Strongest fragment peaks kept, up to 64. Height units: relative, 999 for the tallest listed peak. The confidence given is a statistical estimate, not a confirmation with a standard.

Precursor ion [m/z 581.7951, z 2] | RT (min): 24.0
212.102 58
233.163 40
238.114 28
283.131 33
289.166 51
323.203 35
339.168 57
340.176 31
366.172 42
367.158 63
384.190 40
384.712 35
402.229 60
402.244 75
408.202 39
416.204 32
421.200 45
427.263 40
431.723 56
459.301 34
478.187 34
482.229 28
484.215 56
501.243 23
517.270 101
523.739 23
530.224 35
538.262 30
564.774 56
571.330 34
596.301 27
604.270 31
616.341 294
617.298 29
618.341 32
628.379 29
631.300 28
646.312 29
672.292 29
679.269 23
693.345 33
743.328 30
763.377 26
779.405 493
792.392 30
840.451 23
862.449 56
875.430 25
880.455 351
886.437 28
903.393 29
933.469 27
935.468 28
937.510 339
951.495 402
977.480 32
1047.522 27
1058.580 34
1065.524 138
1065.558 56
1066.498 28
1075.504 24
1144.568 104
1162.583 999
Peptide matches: {"PNATYVDLNR": "99%"}
PTMs: none
Explained intensity: 64%
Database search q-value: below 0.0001
From protein: Aspartyl/glutamyl-tRNA(Asn/Gln) amidotransferase subunit B (gatB, Q9A5L1)
Protein positions: 149-158
Taxon: Caulobacter vibrioides
Observed mass: 1161.576 Da
Fragment annotation: y2 (289.166) | y3 (402.244) | y4 (517.270) | y5 (616.341) | y6 (779.405) | y7 (880.455) | y8 (951.495) | y9 (1065.524) | b2 (212.102) | b4 (384.190) | b6 (646.312) | y7-H2O (862.449) | y7-H2O++ (431.723) | y8-H2O (933.469) | y9-H2O (1047.522) | b4-H2O (366.172) | b4-NH3 (367.158) | b5-NH3 (530.224) | b7-H2O (743.328) | precursor (1162.583)

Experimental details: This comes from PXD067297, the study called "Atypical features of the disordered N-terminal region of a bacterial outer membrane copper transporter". The analysed material came from Caulobacter vibrioides NA1000. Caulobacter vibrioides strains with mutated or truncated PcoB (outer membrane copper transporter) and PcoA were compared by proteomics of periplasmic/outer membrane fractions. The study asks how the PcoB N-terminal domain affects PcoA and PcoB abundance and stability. The sample: strain: NA1000; medium: PYE. Proteins were subjected to digestion with trypsin. The mass spectrometer was timsTOF Pro.